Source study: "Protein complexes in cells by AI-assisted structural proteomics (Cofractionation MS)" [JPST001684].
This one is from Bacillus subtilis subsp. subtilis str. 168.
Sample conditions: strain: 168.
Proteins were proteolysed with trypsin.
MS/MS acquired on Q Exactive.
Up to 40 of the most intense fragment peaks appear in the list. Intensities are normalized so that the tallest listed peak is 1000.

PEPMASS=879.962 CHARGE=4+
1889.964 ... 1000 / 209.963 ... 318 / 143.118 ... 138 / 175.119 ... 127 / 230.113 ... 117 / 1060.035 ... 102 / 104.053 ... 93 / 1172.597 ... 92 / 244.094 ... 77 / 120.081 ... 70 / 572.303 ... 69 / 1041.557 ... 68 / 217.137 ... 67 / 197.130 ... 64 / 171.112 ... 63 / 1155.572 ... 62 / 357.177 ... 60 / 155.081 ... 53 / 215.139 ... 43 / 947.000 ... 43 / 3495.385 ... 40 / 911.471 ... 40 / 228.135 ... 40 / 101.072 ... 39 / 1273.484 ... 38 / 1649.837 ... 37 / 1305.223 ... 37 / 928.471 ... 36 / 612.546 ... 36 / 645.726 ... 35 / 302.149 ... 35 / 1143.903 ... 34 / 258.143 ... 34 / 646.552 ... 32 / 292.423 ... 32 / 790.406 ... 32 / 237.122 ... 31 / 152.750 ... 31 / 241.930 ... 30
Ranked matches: {"GLSSNILNELMILTQPGFLQQYSGGALRPNER": "90%"}
Modifications: none; Elemental formula: C154H250N44O48S; Backbone bonds with an ion: 9 of 31; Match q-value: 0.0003; Organism: Bacillus subtilis; Neutral mass: 3515.819 Da; Residues whose order the peaks leave open: G1-L2, S4-I6, L7-E9, T14-Q15, P16-E31
Peak labels:
imm(Q): 101.072
imm(M): 104.053
imm(F): 120.081
a2: 143.118
internal PG: 155.081
b2: 171.112
y1: 175.119
internal LT-H2O: 197.130
internal LT: 215.139
internal NI: 228.135
internal TQ: 230.113
internal NE: 244.094
b3: 258.143
internal PGF: 302.149
internal LNE: 357.177
b6: 572.303
b9: 928.471
b10: 1041.557
y19++: 1060.035
b11-NH3: 1155.572
b11: 1172.597
y17: 1889.964